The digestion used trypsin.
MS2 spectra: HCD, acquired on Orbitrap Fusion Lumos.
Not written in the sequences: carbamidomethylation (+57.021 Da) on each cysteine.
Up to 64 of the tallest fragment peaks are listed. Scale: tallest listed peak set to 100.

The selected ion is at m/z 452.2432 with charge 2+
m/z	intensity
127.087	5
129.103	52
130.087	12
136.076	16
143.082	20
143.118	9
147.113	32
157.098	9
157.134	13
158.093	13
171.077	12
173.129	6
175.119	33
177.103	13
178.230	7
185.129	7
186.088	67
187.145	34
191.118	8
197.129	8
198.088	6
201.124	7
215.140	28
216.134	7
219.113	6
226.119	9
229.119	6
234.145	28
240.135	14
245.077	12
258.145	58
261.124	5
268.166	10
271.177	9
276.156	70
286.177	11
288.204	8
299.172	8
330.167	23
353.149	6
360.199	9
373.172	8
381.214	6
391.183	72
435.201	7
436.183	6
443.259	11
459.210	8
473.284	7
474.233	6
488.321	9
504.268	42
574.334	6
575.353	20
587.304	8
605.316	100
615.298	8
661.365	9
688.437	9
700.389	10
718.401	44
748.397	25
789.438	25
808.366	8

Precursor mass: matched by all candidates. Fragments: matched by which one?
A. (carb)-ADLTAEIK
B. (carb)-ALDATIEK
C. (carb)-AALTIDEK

Best fit: C
b and y ion matches: 2 for A, 3 for B and 9 for C.

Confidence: 90%
Peak labels: y1-H2O (129.103); y1-NH3 (130.087); y1 (147.113); internal AL-CO (157.134); a2 (158.093); internal AL (185.129); b2 (186.088); internal LT-CO (187.145); internal LT-H2O (197.129); internal ID-CO (201.124); internal LT (215.140); internal ID (229.119); internal DE (245.077); y2-H2O (258.145); internal ALT-H2O (268.166); a3 (271.177); y2 (276.156); internal ALT (286.177); b3 (299.172); internal TID (330.167); y3-H2O (373.172); y3 (391.183); internal TIDE (459.210); y4 (504.268); y5-H2O (587.304); y5 (605.316); y6-H2O (700.389); y6 (718.401); y7 (789.438)